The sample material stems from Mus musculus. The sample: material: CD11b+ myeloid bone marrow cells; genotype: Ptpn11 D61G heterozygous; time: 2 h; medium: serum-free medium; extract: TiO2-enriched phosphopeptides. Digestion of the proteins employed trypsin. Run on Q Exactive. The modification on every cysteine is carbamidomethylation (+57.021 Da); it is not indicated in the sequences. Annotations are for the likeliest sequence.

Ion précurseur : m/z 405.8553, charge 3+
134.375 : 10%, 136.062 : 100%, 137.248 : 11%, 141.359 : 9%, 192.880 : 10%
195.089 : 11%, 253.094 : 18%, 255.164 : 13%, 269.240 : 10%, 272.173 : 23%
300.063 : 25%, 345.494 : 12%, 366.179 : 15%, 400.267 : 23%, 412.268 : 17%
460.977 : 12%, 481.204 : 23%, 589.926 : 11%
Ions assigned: 400.267 -> y3 +PRK | 253.094 -> b2 +HD | 366.179 -> b3 +L | 481.204 -> b4 +D
Putative peptide: HDLDAS[Phospho]PPRK (good)
Elemental formula: C48H79N16O19P
Error: -0.4 ppm
Matched intensity: 22%
Taxon: Mus musculus
Measured neutral mass: 1214.544 Da
Residues whose order the peaks leave open: H1-D2, A5-P7, P8-K10